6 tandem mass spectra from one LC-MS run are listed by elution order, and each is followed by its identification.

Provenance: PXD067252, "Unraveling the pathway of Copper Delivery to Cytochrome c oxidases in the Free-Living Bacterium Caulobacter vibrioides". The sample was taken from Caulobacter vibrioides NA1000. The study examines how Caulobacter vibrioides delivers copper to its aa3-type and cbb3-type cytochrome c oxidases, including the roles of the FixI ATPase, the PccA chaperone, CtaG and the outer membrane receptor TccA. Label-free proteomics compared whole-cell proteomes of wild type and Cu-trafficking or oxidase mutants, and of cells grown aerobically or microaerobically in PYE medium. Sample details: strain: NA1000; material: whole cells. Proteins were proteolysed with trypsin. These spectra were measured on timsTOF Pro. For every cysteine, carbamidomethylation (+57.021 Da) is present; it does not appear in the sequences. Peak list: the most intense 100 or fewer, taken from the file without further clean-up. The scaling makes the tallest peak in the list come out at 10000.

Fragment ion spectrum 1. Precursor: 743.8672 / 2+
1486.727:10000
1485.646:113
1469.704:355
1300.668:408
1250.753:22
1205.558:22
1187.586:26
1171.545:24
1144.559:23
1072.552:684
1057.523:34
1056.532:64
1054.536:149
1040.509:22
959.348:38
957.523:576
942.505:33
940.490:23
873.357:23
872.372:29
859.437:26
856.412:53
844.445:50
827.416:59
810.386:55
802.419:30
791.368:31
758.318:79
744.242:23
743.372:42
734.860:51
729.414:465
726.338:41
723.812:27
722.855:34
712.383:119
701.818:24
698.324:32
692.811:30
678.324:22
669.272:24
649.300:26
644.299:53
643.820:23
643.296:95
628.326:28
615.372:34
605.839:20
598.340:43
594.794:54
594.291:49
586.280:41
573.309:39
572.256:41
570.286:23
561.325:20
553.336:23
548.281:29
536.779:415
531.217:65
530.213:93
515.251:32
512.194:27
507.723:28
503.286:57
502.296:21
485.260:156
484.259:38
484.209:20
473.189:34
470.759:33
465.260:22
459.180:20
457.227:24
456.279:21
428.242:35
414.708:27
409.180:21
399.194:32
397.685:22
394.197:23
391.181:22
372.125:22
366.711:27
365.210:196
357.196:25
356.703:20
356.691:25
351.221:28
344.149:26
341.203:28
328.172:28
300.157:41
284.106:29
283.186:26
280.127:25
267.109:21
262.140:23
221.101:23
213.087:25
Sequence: GEIDDIDNLGNRR
How sure: 0.90
Calculated mass: 1485.7172 Da
Ions assigned:
b3	300.157
internal-GNR	328.172
internal-IDD	344.149
y6^2	365.210
y3-NH3	428.242
internal-IDDI	457.227
internal-EIDD	473.189
y4-NH3	485.260
b5	530.213
b5 isotope	531.217
y9^2	536.779
y10^2	594.291
y10^2 isotope	594.794
y5-NH3	598.340
y5	615.372
b6	643.296
b6 isotope	644.299
y6-NH3	712.383
y6	729.414
p-H2O^2	734.860
b7	758.318
y7-NH3	827.416
y7	844.445
b8	872.372
y8-NH3	940.490
y8	957.523
y9-H2O	1054.536
y9	1072.552
y10	1187.586
y11	1300.668
p	1486.727

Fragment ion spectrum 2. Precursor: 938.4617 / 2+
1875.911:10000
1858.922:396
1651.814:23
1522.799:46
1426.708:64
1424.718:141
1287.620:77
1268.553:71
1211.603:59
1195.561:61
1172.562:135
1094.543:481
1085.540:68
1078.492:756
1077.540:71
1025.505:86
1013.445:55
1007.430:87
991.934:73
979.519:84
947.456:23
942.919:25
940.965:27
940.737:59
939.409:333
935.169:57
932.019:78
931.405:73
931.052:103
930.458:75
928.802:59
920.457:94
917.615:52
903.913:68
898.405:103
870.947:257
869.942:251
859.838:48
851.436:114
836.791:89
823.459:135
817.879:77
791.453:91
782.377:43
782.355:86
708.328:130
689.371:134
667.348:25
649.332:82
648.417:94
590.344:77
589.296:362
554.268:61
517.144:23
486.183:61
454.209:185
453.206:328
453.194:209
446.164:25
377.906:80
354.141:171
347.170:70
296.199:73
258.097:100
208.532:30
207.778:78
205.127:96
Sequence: HSEVTLDDKYVLEDGR
How sure: 0.90
Calculated mass: 1874.9010 Da
Ions assigned:
y3	347.170
b3	354.141
b4	453.206
b4 isotope	454.209
b5	554.268
y5	589.296
b6-H2O	649.332
b6	667.348
b7	782.377
y7	851.436
y15^2	869.942
y8	979.519
b9	1025.505
y9-NH3	1077.540
y9	1094.543
b11	1287.620
y13	1522.799
y14	1651.814
p	1875.911

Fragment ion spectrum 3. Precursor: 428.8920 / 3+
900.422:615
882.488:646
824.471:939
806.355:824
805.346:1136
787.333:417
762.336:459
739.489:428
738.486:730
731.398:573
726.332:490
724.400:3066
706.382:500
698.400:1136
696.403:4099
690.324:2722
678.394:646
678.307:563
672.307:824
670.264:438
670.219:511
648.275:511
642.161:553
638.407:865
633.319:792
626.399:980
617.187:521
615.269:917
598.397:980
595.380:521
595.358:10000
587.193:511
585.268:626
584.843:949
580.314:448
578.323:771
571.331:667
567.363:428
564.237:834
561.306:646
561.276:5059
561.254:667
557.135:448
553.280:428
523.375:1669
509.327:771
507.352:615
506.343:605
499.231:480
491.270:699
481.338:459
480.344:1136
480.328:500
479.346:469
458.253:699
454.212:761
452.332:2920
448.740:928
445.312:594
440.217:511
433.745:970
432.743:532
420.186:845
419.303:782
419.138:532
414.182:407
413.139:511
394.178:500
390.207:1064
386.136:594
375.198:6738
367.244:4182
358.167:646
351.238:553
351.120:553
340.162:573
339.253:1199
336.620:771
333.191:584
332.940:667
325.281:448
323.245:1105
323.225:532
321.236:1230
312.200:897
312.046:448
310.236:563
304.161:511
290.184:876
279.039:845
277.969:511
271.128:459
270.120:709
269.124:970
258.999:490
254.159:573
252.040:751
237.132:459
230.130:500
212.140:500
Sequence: RPILDEWAER
How sure: 0.90
Calculated mass: 1283.6622 Da
Ions assigned:
b2-NH3	237.132
b2	254.159
y2	304.161
a3	339.253
y3-NH3	358.167
b3	367.244
y3	375.198
a4	452.332
b4	480.328
y4	561.276
a5	567.363
b5-NH3	578.323
b5	595.358
y5-H2O	672.307
y5	690.324
a6	696.403
b6-H2O	706.382
b6	724.400
y6-H2O	787.333
y6	805.346
y6 isotope	806.355
y7-H2O	900.422

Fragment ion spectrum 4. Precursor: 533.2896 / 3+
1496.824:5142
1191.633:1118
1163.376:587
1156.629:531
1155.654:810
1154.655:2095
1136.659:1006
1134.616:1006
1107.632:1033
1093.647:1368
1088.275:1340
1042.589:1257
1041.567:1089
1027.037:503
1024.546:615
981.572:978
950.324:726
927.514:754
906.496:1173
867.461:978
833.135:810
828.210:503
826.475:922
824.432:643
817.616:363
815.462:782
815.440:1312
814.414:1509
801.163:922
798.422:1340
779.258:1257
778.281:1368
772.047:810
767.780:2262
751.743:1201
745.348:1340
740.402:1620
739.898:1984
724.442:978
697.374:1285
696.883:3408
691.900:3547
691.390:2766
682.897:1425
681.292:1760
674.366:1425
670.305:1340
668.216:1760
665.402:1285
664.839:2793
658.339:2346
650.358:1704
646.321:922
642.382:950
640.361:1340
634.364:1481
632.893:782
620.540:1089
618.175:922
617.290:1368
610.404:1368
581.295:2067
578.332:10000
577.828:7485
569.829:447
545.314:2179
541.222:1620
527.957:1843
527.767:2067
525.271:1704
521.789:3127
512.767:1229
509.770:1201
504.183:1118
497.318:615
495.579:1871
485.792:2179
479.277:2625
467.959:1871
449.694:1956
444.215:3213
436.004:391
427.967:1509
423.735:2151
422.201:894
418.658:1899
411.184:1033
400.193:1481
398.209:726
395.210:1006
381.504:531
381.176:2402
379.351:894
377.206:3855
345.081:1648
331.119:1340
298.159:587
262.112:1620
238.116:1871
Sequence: TDNILNIRPPSETK
How sure: 0.99
Calculated mass: 1596.8471 Da
Ions assigned:
b3	331.119
y3	377.206
internal-PPSE	411.184
b4	444.215
internal-LNIR	497.318
y9-NH3^2	512.767
y10^2	577.828
y10^2 isotope	578.332
y11^2	634.364
y6	658.339
y12^2	691.390
y13-H2O^2	739.898
y13-H2O^2 isotope	740.402
y8	927.514
y9-NH3	1024.546
y9	1041.567
b10	1134.616
y10-H2O	1136.659
y10	1154.655
y10 isotope	1155.654
y13	1496.824

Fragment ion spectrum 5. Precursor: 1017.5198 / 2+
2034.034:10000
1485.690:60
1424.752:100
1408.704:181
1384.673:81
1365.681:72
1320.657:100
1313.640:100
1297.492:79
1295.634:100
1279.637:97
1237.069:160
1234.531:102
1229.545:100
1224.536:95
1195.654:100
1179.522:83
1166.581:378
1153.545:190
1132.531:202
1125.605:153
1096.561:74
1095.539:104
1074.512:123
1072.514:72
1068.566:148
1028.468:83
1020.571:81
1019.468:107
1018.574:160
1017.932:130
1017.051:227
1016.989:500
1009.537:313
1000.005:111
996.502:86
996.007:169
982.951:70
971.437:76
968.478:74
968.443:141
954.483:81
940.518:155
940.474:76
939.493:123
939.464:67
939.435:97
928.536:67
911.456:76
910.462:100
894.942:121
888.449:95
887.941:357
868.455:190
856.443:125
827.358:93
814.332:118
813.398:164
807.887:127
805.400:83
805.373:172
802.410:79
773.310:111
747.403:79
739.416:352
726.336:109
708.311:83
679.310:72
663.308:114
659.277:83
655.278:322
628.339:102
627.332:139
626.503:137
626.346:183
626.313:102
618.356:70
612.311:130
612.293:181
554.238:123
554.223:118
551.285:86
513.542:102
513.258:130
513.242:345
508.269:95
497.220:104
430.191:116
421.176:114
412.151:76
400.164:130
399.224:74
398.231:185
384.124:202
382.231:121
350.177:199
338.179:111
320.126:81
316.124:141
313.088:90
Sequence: LFHDLLEAQGYETLQTR
How sure: 0.90
Calculated mass: 2033.0218 Da
Ions assigned:
b4	513.242
y5	618.356
b6	739.416
y6	747.403
b7	868.455
y7	910.462
b8	939.493
y9	1095.539
y10	1166.581
y11	1295.634
y12	1408.704
p	2034.034

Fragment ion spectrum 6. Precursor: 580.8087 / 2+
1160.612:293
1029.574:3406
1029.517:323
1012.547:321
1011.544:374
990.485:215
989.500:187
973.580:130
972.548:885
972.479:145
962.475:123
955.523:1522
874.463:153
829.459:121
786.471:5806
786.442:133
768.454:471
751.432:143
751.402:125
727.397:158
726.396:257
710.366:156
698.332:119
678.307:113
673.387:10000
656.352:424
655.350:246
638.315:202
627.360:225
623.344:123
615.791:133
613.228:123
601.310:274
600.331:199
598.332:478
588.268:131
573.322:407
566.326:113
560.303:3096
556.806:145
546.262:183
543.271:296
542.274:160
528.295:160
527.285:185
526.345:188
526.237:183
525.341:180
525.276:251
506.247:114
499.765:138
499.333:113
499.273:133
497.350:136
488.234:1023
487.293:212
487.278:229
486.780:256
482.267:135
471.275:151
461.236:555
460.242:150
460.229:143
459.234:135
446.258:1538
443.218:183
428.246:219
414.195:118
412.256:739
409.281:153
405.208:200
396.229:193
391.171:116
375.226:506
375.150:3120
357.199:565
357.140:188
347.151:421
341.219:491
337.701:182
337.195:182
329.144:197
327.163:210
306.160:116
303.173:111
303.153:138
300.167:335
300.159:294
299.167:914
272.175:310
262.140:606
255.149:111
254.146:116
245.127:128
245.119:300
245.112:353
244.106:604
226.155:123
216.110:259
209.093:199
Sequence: MGWLLNAIDK
How sure: 0.99
Calculated mass: 1159.6060 Da
Ions assigned:
internal-GW	244.106
y2	262.140
y6^2	337.195
internal-LLN	341.219
a3	347.151
b3-H2O	357.140
b3	375.150
y3	375.226
internal-LLNA	412.256
internal-NAID	414.195
y4-H2O	428.246
y4	446.258
y8^2	486.780
y8^2 isotope	487.278
b4	488.234
y5-NH3	543.271
y5	560.303
a5	573.322
b5	601.310
y6-NH3	656.352
y6	673.387
b6-NH3	698.332
y7-H2O	768.454
y7	786.471
y8-NH3	955.523
y8	972.548
y9-H2O	1011.544
y9-H2O isotope	1012.547
y9	1029.574
p	1160.612